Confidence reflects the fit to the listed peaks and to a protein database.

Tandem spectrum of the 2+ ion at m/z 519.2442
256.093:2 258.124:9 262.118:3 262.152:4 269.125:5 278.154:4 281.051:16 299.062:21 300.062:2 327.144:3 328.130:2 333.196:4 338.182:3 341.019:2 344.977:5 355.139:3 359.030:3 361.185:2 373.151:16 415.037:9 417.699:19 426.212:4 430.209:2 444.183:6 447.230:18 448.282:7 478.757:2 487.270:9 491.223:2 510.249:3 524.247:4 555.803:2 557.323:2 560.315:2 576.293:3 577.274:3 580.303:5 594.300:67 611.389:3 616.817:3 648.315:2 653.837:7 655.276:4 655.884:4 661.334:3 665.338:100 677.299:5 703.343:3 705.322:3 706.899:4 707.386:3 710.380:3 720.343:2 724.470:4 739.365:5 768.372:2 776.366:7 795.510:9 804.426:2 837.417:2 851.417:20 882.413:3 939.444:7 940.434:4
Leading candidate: DAWAFNASR [99%]
Modified residues: none | Chemical formula: C46H64N14O14 | Bond coverage: 5 of 8 | Protein: Restriction/modification enzyme (MXAN_1808, Q1DBB9) | Position in protein: 1253-1261 | Stretches of unproven order: D1-A2, N6-A7, S8-R9
Fragment ions:
y(2)+ 262.15
y(4)+ 447.23
y(5)+ 594.30
y(6)+ 665.34
y(7)+ 851.42
y(7)++ 426.21
b(3)+ 373.15
y(4)-NH3+ 430.21
y(5)-H2O+ 576.29
y(5)-NH3+ 577.27
y(6)-NH3+ 648.32
y(7)-NH3++ 417.70
b(3)-H2O+ 355.14
internal AW 258.12
internal FN 262.12

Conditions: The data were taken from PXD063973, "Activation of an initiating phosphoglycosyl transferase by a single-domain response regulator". The sample originates from Myxococcus xanthus DK 1622. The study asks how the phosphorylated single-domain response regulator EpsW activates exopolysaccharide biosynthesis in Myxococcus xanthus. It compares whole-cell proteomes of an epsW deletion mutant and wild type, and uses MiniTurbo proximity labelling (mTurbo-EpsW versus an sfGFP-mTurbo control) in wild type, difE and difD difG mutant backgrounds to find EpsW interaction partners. Experimental condition: strain: DK1622 background; material: cells. The protein sample was treated with trypsin for digestion. Acquisition details: instrument Orbitrap Exploris 480, fragmentation HCD.